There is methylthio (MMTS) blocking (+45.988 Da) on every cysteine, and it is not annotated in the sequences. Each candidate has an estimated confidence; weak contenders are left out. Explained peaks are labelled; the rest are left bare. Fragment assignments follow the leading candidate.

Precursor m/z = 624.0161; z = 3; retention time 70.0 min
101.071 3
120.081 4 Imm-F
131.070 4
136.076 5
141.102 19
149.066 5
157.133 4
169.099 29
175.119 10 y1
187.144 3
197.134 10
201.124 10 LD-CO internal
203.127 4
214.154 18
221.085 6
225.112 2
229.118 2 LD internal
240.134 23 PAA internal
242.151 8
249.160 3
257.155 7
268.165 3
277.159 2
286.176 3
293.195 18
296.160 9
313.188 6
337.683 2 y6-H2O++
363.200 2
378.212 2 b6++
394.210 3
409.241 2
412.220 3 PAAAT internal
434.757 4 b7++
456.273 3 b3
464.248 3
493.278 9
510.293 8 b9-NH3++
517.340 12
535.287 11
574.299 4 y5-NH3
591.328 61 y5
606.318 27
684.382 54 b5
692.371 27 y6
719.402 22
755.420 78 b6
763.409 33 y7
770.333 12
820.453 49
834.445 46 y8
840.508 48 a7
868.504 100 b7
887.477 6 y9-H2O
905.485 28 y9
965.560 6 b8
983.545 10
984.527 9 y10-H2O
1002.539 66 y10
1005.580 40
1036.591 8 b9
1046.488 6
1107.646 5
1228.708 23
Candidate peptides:
- RWILDALPAAATPTAFR - 0.99
Modified residues: none
Elemental formula: C87H136N24O22
Calculated monoisotopic mass: 1869.0261 Da
Mass error: +0.2 ppm
Explained intensity: 61%
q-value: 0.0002
Probable co-eluting peptide: QIAITLAATSTR (2+, m/z 623.36): b2 242.151, b3 313.188, y3 363.200, y4 464.248, y5 535.287, y6 606.318, y7 719.402, y8 820.453

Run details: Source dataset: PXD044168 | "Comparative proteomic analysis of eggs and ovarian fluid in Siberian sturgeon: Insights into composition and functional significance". In terms of species, the sample is from Acipenser baerii. Proteins were cut into peptides with trypsin. Acquired on Orbitrap Exploris 480.